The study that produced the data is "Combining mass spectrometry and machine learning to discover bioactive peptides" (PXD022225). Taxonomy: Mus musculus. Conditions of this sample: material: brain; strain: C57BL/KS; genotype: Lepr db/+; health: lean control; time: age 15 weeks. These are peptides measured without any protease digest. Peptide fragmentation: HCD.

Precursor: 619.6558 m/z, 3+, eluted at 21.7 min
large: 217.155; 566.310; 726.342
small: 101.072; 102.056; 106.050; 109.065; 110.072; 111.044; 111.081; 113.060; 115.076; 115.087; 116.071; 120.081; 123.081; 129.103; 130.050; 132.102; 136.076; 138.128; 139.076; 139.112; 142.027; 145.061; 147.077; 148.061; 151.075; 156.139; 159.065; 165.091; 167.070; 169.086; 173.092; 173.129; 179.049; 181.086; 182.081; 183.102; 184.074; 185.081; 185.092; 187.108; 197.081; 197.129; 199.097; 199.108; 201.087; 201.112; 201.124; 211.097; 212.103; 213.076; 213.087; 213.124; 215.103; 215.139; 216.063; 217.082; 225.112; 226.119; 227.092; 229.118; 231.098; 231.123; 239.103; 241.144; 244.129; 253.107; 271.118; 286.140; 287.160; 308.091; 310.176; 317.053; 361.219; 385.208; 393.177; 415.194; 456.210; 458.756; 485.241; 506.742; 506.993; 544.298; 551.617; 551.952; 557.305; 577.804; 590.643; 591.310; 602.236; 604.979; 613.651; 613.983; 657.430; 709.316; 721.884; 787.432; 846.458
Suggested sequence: REEPVDSRTPVTERVS (probable, 90%)
Modified residues: none | Calculated monoisotopic mass: 1855.9388 Da | Precursor error: +3.6 ppm | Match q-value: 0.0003
Marked peaks: imm E (102.056), y1 (106.050), y2-H2O (187.108), b3-H2O++ (199.097), y3 (361.219), b3 (415.194), b8++ (485.241), y10-H2O++ (557.305), y10++ (566.310), y5 (591.310), p-H2O+++ (613.651), p-NH3+++ (613.983), b6-NH3 (709.316), y13++ (721.884), b6 (726.342), y7 (787.432)